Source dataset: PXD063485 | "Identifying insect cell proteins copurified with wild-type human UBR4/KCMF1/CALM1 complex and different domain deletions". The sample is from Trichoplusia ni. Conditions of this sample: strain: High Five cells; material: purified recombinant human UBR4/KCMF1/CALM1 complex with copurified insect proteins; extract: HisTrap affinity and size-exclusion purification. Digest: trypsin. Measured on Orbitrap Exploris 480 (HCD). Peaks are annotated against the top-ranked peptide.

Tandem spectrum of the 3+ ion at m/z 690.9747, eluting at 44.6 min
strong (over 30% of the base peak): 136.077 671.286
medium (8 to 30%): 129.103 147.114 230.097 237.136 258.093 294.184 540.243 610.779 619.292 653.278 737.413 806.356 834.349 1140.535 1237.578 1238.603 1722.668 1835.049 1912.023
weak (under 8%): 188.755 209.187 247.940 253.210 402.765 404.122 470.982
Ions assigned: y1-H2O (129.103) | Imm-Y (136.077) | y1 (147.114) | int(PC[Carbamidomethyl]-CO) (230.097) | b2 (237.136) | int(PC[Carbamidomethyl]) (258.093) | y2 (294.184) | b5 (540.243) | y10-NH3++ (610.779) | y10++ (619.292) | b6-H2O (653.278) | b6 (671.286) | y6 (737.413) | a7 (806.356) | b7 (834.349) | y9 (1140.535) | y10 (1237.578)
Best candidate: VHSDTMYPC[Carbamidomethyl]NEC[Carbamidomethyl]GLLFK (0.99)
Mods: carbamidomethylation on C9 and carbamidomethylation on C12 | Formula: C89H135N23O28S3 | Calculated monoisotopic mass: 2069.9009 Da | Precursor mass error: +0.7 ppm | Bond coverage: 8 of 16 | Taxon: Trichoplusia ni | Observed mass: 2069.902 Da | Stretches of unproven order: V1-H2, S3-T5, C9-E11, C12-L15